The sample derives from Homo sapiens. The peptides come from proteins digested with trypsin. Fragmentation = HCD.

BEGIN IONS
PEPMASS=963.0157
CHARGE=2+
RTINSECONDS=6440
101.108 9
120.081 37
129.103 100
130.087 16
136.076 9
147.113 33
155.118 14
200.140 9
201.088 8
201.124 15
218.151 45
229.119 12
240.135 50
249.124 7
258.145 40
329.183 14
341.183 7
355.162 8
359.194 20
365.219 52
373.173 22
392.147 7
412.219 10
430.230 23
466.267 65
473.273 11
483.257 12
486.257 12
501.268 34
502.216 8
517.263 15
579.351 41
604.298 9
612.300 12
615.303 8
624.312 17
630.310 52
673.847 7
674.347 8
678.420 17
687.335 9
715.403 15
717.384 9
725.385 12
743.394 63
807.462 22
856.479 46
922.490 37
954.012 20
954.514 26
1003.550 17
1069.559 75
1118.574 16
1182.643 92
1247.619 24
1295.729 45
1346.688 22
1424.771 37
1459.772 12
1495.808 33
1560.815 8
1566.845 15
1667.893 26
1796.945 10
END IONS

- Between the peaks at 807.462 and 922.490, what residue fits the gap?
  A gap of 115.028 fits aspartate (D), residue mass 115.027.

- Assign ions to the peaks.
  * 101.11 = a(1)
* 120.08 = Imm-F
* 129.10 = y(1)-H2O
* 130.09 = y(1)-NH3
* 147.11 = y(1)
* 200.14 = y(2)-H2O
* 201.09 = int. AE
* 201.12 = y(2)-NH3
* 218.15 = y(2)
* 229.12 = int. EV
* 240.14 = b(2)-H2O
* 249.12 = int. TF
* 258.15 = b(2)
* 341.18 = b(3)-H2O
* 359.19 = b(3)
* 365.22 = y(3)
* 373.17 = int. ETAA
* 392.15 = int. FDE
* 412.22 = b(4)-H2O
* 430.23 = b(4)
* 466.27 = y(4)
* 473.27 = a(5)
* 483.26 = b(5)-H2O
* 501.27 = b(5)
* 579.35 = y(5)
* 612.30 = b(6)-H2O
* 615.30 = b(11)-H2O 2+
* 624.31 = b(11) 2+
* 630.31 = b(6)
* 673.85 = b(12) 2+
* 674.35 = b(12) 2+ iso1
* 678.42 = y(6)
* 715.40 = a(7)
* 725.39 = b(7)-H2O
* 743.39 = b(7)
* 807.46 = y(7)
* 856.48 = b(8)
* 922.49 = y(8)
* 954.01 = precursor-H2O 2+
* 954.51 = precursor-NH3 2+
* 1003.55 = b(9)
* 1069.56 = y(9)
* 1118.57 = b(10)
* 1182.64 = y(10)
* 1247.62 = b(11)
* 1295.73 = y(11)
* 1346.69 = b(12)
* 1424.77 = y(12)
* 1459.77 = b(13)
* 1495.81 = y(13)
* 1560.82 = b(14)
* 1566.85 = y(14)
* 1667.89 = y(15)
* 1796.95 = y(16)

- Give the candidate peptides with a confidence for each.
  KETAAEILFDEVLTFAK
Conf.: 99%

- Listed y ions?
  y1, y2, y3, y4, y5, y6, y7, y8, y9, y10, y11, y12, y13, y14, y15 and y16.

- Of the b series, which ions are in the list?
  b2, b3, b4, b5, b6, b7, b8, b9, b10, b11, b12, b13 and b14.

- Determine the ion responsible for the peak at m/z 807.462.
  The ion observed at m/z 807.462 is y(7). It represents the last 7 residues (EVLTFAK), charge 1+.